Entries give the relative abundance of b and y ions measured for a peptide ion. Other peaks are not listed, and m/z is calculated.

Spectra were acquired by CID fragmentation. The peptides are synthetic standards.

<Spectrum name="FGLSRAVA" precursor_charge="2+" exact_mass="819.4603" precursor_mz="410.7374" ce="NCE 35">
<ms2>
<peak mz="189.123" intensity="4" assignment="y2"/>
<peak mz="205.097" intensity="19" assignment="b2"/>
<peak mz="281.161" intensity="1" assignment="b5++"/>
<peak mz="308.692" intensity="9" assignment="y6++"/>
<peak mz="316.679" intensity="3" assignment="b6++"/>
<peak mz="318.181" intensity="10" assignment="b3"/>
<peak mz="366.214" intensity="100" assignment="b7++"/>
<peak mz="416.262" intensity="5" assignment="y4"/>
<peak mz="503.294" intensity="43" assignment="y5"/>
<peak mz="561.314" intensity="9" assignment="b5"/>
<peak mz="616.378" intensity="29" assignment="y6"/>
<peak mz="632.352" intensity="13" assignment="b6"/>
<peak mz="673.399" intensity="19" assignment="y7"/>
<peak mz="731.420" intensity="11" assignment="b7"/>
</ms2>
</Spectrum>

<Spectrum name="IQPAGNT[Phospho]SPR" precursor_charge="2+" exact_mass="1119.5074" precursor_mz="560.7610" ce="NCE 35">
<ms2>
<peak mz="242.150" intensity="31" assignment="b2"/>
<peak mz="272.172" intensity="2" assignment="y2"/>
<peak mz="359.204" intensity="3" assignment="y3"/>
<peak mz="391.663" intensity="4" assignment="y7++"/>
<peak mz="410.240" intensity="2" assignment="b4"/>
<peak mz="440.190" intensity="87" assignment="y8++"/>
<peak mz="467.261" intensity="1" assignment="b5"/>
<peak mz="504.219" intensity="2" assignment="y9++"/>
<peak mz="711.282" intensity="3" assignment="y6"/>
<peak mz="762.318" intensity="2" assignment="b7"/>
<peak mz="782.319" intensity="2" assignment="y7"/>
<peak mz="879.372" intensity="100" assignment="y8"/>
</ms2>
</Spectrum>

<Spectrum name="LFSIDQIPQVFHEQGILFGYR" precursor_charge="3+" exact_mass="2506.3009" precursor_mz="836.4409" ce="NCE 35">
<ms2>
<peak mz="261.160" intensity="3" assignment="b2"/>
<peak mz="348.192" intensity="3" assignment="b3"/>
<peak mz="395.204" intensity="2" assignment="y3"/>
<peak mz="542.272" intensity="3" assignment="y4"/>
<peak mz="576.303" intensity="3" assignment="b5"/>
<peak mz="610.315" intensity="7" assignment="y10++"/>
<peak mz="655.356" intensity="5" assignment="y5"/>
<peak mz="683.849" intensity="5" assignment="y11++"/>
<peak mz="704.361" intensity="4" assignment="b6"/>
<peak mz="713.380" intensity="1" assignment="b12++"/>
<peak mz="733.383" intensity="6" assignment="y12++"/>
<peak mz="768.440" intensity="1" assignment="y6"/>
<peak mz="797.412" intensity="4" assignment="y13++"/>
<peak mz="817.445" intensity="14" assignment="b7"/>
<peak mz="825.462" intensity="5" assignment="y7"/>
<peak mz="845.939" intensity="100" assignment="y14++"/>
<peak mz="902.481" intensity="28" assignment="y15++"/>
<peak mz="953.520" intensity="4" assignment="y8"/>
<peak mz="966.510" intensity="19" assignment="y16++"/>
<peak mz="983.525" intensity="1" assignment="b17++"/>
<peak mz="1024.023" intensity="64" assignment="y17++"/>
<peak mz="1080.565" intensity="19" assignment="y18++"/>
<peak mz="1082.563" intensity="7" assignment="y9"/>
<peak mz="1085.570" intensity="2" assignment="b19++"/>
<peak mz="1124.081" intensity="20" assignment="y19++"/>
<peak mz="1141.625" intensity="2" assignment="b10"/>
<peak mz="1197.616" intensity="3" assignment="y20++"/>
<peak mz="1219.622" intensity="4" assignment="y10"/>
<peak mz="1366.690" intensity="4" assignment="y11"/>
<peak mz="1465.759" intensity="1" assignment="y12"/>
</ms2>
</Spectrum>

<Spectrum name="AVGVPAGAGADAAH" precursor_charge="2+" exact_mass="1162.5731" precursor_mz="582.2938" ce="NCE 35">
<ms2>
<peak mz="171.113" intensity="2" assignment="b2"/>
<peak mz="228.134" intensity="7" assignment="b3"/>
<peak mz="327.203" intensity="23" assignment="b4"/>
<peak mz="419.196" intensity="18" assignment="y10++"/>
<peak mz="468.730" intensity="1" assignment="y11++"/>
<peak mz="495.293" intensity="2" assignment="b6"/>
<peak mz="497.241" intensity="4" assignment="y12++"/>
<peak mz="541.237" intensity="3" assignment="y6"/>
<peak mz="552.314" intensity="2" assignment="b7"/>
<peak mz="623.351" intensity="1" assignment="b8"/>
<peak mz="669.295" intensity="3" assignment="y8"/>
<peak mz="740.332" intensity="1" assignment="y9"/>
<peak mz="837.385" intensity="100" assignment="y10"/>
<peak mz="993.475" intensity="3" assignment="y12"/>
</ms2>
</Spectrum>

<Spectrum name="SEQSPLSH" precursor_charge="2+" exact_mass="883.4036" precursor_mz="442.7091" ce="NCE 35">
<ms2>
<peak mz="156.077" intensity="48" assignment="y1"/>
<peak mz="217.082" intensity="60" assignment="b2"/>
<peak mz="227.126" intensity="27" assignment="y4++"/>
<peak mz="243.109" intensity="21" assignment="y2"/>
<peak mz="334.672" intensity="49" assignment="y6++"/>
<peak mz="345.140" intensity="19" assignment="b3"/>
<peak mz="356.193" intensity="14" assignment="y3"/>
<peak mz="399.193" intensity="12" assignment="y7++"/>
<peak mz="432.173" intensity="22" assignment="b4"/>
<peak mz="453.246" intensity="34" assignment="y4"/>
<peak mz="529.225" intensity="32" assignment="b5"/>
<peak mz="540.278" intensity="73" assignment="y5"/>
<peak mz="642.309" intensity="3" assignment="b6"/>
<peak mz="668.336" intensity="100" assignment="y6"/>
<peak mz="729.341" intensity="25" assignment="b7"/>
</ms2>
</Spectrum>

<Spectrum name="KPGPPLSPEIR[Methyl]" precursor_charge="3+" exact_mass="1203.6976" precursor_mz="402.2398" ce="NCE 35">
<ms2>
<peak mz="189.135" intensity="9" assignment="y1"/>
<peak mz="190.618" intensity="2" assignment="b4++"/>
<peak mz="216.134" intensity="2" assignment="y3++"/>
<peak mz="226.155" intensity="5" assignment="b2"/>
<peak mz="239.145" intensity="15" assignment="b5++"/>
<peak mz="264.661" intensity="100" assignment="y4++"/>
<peak mz="283.176" intensity="2" assignment="b3"/>
<peak mz="295.687" intensity="5" assignment="b6++"/>
<peak mz="302.219" intensity="8" assignment="y2"/>
<peak mz="308.177" intensity="39" assignment="y5++"/>
<peak mz="339.203" intensity="44" assignment="b7++"/>
<peak mz="364.719" intensity="6" assignment="y6++"/>
<peak mz="380.229" intensity="13" assignment="b4"/>
<peak mz="387.729" intensity="13" assignment="b8++"/>
<peak mz="413.245" intensity="2" assignment="y7++"/>
<peak mz="431.261" intensity="7" assignment="y3"/>
<peak mz="452.250" intensity="2" assignment="b9++"/>
<peak mz="461.771" intensity="3" assignment="y8++"/>
<peak mz="477.282" intensity="4" assignment="b5"/>
<peak mz="490.282" intensity="9" assignment="y9++"/>
<peak mz="508.792" intensity="2" assignment="b10++"/>
<peak mz="528.314" intensity="49" assignment="y4"/>
<peak mz="538.809" intensity="2" assignment="y10++"/>
<peak mz="590.366" intensity="19" assignment="b6"/>
<peak mz="615.346" intensity="16" assignment="y5"/>
<peak mz="677.398" intensity="31" assignment="b7"/>
</ms2>
</Spectrum>

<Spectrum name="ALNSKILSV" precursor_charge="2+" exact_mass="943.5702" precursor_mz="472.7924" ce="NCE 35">
<ms2>
<peak mz="185.128" intensity="30" assignment="b2"/>
<peak mz="205.118" intensity="41" assignment="y2"/>
<peak mz="299.171" intensity="8" assignment="b3"/>
<peak mz="318.202" intensity="8" assignment="y3"/>
<peak mz="380.732" intensity="15" assignment="y7++"/>
<peak mz="386.203" intensity="8" assignment="b4"/>
<peak mz="414.253" intensity="15" assignment="b8++"/>
<peak mz="431.286" intensity="10" assignment="y4"/>
<peak mz="437.274" intensity="7" assignment="y8++"/>
<peak mz="514.298" intensity="11" assignment="b5"/>
<peak mz="559.381" intensity="10" assignment="y5"/>
<peak mz="627.382" intensity="13" assignment="b6"/>
<peak mz="646.413" intensity="21" assignment="y6"/>
<peak mz="740.466" intensity="66" assignment="b7"/>
<peak mz="760.456" intensity="100" assignment="y7"/>
<peak mz="827.499" intensity="25" assignment="b8"/>
</ms2>
</Spectrum>

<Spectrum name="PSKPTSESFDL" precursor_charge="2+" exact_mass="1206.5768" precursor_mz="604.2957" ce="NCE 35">
<ms2>
<peak mz="247.129" intensity="6" assignment="y2"/>
<peak mz="313.187" intensity="6" assignment="b3"/>
<peak mz="394.197" intensity="2" assignment="y3"/>
<peak mz="407.701" intensity="2" assignment="b8++"/>
<peak mz="481.229" intensity="7" assignment="y4"/>
<peak mz="511.287" intensity="3" assignment="b5"/>
<peak mz="512.253" intensity="1" assignment="y9++"/>
<peak mz="538.748" intensity="100" assignment="b10++"/>
<peak mz="697.304" intensity="2" assignment="y6"/>
<peak mz="727.362" intensity="12" assignment="b7"/>
<peak mz="814.394" intensity="7" assignment="b8"/>
<peak mz="895.404" intensity="13" assignment="y8"/>
<peak mz="961.463" intensity="11" assignment="b9"/>
<peak mz="1023.499" intensity="4" assignment="y9"/>
<peak mz="1076.490" intensity="4" assignment="b10"/>
<peak mz="1110.531" intensity="3" assignment="y10"/>
</ms2>
</Spectrum>

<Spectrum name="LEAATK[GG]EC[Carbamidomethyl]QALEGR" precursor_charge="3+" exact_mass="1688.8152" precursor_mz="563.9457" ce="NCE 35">
<ms2>
<peak mz="232.140" intensity="7" assignment="y2"/>
<peak mz="243.134" intensity="20" assignment="b2"/>
<peak mz="314.171" intensity="8" assignment="b3"/>
<peak mz="337.185" intensity="1" assignment="y6++"/>
<peak mz="361.183" intensity="10" assignment="y3"/>
<peak mz="385.208" intensity="4" assignment="b4"/>
<peak mz="417.200" intensity="5" assignment="y7++"/>
<peak mz="429.222" intensity="2" assignment="b7++"/>
<peak mz="474.267" intensity="16" assignment="y4"/>
<peak mz="481.722" intensity="5" assignment="y8++"/>
<peak mz="486.256" intensity="5" assignment="b5"/>
<peak mz="509.237" intensity="3" assignment="b8++"/>
<peak mz="545.304" intensity="22" assignment="y5"/>
<peak mz="573.266" intensity="1" assignment="b9++"/>
<peak mz="602.791" intensity="15" assignment="y9++"/>
<peak mz="608.785" intensity="7" assignment="b10++"/>
<peak mz="653.314" intensity="30" assignment="y10++"/>
<peak mz="665.327" intensity="3" assignment="b11++"/>
<peak mz="673.363" intensity="6" assignment="y6"/>
<peak mz="688.833" intensity="24" assignment="y11++"/>
<peak mz="724.352" intensity="100" assignment="y12++"/>
<peak mz="728.394" intensity="4" assignment="b6"/>
<peak mz="729.848" intensity="2" assignment="b12++"/>
<peak mz="788.873" intensity="13" assignment="y13++"/>
<peak mz="833.393" intensity="2" assignment="y7"/>
<peak mz="857.436" intensity="3" assignment="b7"/>
<peak mz="962.436" intensity="1" assignment="y8"/>
<peak mz="1017.467" intensity="1" assignment="b8"/>
<peak mz="1216.563" intensity="1" assignment="b10"/>
</ms2>
</Spectrum>

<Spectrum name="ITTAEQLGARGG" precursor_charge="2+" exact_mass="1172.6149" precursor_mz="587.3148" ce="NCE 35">
<ms2>
<peak mz="215.139" intensity="6" assignment="b2"/>
<peak mz="289.162" intensity="14" assignment="y3"/>
<peak mz="360.199" intensity="10" assignment="y4"/>
<peak mz="387.224" intensity="5" assignment="b4"/>
<peak mz="394.206" intensity="2" assignment="y8++"/>
<peak mz="417.220" intensity="49" assignment="y5"/>
<peak mz="429.725" intensity="4" assignment="y9++"/>
<peak mz="480.249" intensity="20" assignment="y10++"/>
<peak mz="516.266" intensity="8" assignment="b5"/>
<peak mz="521.288" intensity="100" assignment="b10++"/>
<peak mz="530.305" intensity="25" assignment="y6"/>
<peak mz="549.799" intensity="20" assignment="b11++"/>
<peak mz="644.325" intensity="10" assignment="b6"/>
<peak mz="658.363" intensity="20" assignment="y7"/>
<peak mz="757.409" intensity="19" assignment="b7"/>
<peak mz="787.406" intensity="19" assignment="y8"/>
<peak mz="814.430" intensity="5" assignment="b8"/>
<peak mz="858.443" intensity="12" assignment="y9"/>
<peak mz="885.468" intensity="10" assignment="b9"/>
<peak mz="959.490" intensity="25" assignment="y10"/>
<peak mz="1060.538" intensity="2" assignment="y11"/>
</ms2>
</Spectrum>